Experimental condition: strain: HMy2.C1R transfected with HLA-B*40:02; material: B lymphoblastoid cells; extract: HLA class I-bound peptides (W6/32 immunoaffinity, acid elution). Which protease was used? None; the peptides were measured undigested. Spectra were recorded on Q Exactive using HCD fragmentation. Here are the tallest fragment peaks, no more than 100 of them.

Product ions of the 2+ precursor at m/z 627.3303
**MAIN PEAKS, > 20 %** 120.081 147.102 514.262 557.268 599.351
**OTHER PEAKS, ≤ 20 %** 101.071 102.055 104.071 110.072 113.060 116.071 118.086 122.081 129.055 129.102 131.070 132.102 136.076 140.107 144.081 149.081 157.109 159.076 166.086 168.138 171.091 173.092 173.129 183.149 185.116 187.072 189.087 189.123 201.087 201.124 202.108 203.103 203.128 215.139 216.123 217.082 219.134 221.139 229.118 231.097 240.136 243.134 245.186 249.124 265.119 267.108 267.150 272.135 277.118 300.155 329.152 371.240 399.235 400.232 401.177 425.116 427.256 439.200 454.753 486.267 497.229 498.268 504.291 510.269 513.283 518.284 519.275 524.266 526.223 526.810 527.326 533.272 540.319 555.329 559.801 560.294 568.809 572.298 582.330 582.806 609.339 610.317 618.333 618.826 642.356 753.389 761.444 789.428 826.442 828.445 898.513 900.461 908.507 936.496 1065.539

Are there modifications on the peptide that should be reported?
No.

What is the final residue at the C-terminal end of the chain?
The residue is alanine (A).

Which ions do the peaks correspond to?
189.12: y2 +VA, 399.24: b3 +REI, 527.33: b4 +K, 642.36: b5 +D, 789.43: b6 +F, 936.50: b7 +F, 1065.54: b8 +E, 533.27: b8^2+, 582.81: b9^2+ +V, 300.16: y3-H2O, 524.27: b8-H2O^2+, 371.24: a3, 102.06: immonium E, 120.08: immonium F

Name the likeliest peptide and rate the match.
REIKDFFEVA - 99%

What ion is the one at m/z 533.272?
m/z 533.272 corresponds to b8^2+, i.e. the first 8 residues (REIKDFFE), charge 2+.